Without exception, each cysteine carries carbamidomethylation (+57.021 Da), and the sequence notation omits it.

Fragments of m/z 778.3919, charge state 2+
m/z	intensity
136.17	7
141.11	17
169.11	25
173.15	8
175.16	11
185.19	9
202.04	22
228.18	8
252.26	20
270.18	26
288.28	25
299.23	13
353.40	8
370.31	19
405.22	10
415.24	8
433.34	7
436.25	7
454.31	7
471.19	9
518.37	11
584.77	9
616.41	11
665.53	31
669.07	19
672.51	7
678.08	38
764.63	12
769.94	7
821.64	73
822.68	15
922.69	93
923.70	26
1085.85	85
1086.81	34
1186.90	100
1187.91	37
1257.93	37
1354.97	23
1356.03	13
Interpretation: SNPATYTGVFTEIR
Match confidence: 99%
Modifications: none
Molecular formula: C69H106N18O23
Calculated mass: 1554.7678 Da
Precursor error: +0.9 ppm
Intensity explained: 86%
Backbone bonds with an ion: 11 of 13
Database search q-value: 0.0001
Protein: UvrABC system protein A (uvrA, Q46577)
Protein positions: 737-750
Species: Deinococcus radiodurans
Ions assigned: 136.17 (immonium Y); 175.16 (y1); 185.19 (b2-NH3); 202.04 (b2); 270.18 (y2-H2O); 288.28 (y2); 299.23 (b3); 353.40 (b4-NH3); 370.31 (b4); 454.31 (b5-NH3); 471.19 (b5); 518.37 (y4); 616.41 (b6-H2O); 665.53 (y5); 669.07 (y12-H2O²⁺); 678.08 (y12²⁺); 764.63 (y6); 821.64 (y7); 822.68 (y7 M+1); 922.69 (y8); 923.70 (y8 M+1); 1085.85 (y9); 1086.81 (y9 M+1); 1186.90 (y10); 1187.91 (y10 M+1); 1257.93 (y11); 1354.97 (y12); 1356.03 (y12 M+1)

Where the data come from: The sample derives from Deinococcus radiodurans R1 = ATCC 13939 = DSM 20539. Sample conditions: strain: R1 (ATCC 13939); material: whole-cell lysate; genotype: wild type; treatment: 8-oxoG-modified RNA bait; medium: TGY; time: harvested at OD600 0.8; extract: RNA affinity pull-down eluate. Proteolysis: trypsin. Acquired with HCD fragmentation. Low-resolution MS/MS; allow 0.5 m/z on fragment masses.